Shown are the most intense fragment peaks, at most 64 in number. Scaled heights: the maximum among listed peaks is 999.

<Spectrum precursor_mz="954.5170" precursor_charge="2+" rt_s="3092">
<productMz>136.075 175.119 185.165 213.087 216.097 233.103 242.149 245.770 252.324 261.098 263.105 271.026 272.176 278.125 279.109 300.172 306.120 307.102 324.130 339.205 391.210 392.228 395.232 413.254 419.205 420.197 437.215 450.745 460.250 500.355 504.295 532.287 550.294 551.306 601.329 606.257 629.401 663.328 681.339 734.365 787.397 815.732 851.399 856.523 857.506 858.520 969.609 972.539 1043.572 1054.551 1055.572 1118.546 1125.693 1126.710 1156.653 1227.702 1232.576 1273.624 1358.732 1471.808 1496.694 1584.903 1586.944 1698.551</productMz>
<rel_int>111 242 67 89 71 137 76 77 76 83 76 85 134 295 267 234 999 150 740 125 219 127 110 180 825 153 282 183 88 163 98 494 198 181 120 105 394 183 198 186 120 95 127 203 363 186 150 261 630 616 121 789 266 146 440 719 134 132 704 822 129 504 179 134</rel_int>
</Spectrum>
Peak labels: y1 (175.119); y4 (500.355); y5 (629.401); y7 (857.506); y8 (972.539); y9 (1043.572); y10 (1156.653); y11 (1227.702); y12 (1358.732); y13 (1471.808); y14 (1584.903); b2 (324.130); b3 (437.215); b4 (550.294); b5 (681.339); b2-18 (306.120); b3-18 (419.205); b4-18 (532.287); b5-18 (663.328); b6-18 (734.365)
Top candidate: (cam)-EHLLMALADLDELLVR, 0.50 / EH(cam)LLMALADLDELLVR, 0.20
Observed mass: 1907.019 Da

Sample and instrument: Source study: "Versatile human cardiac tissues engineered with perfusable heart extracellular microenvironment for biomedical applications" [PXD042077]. organism=Sus scrofa domesticus. The sample: material: decellularized heart extracellular matrix hydrogel. The digest was prepared with trypsin. Instrument: Q Exactive HF (fragmentation by HCD).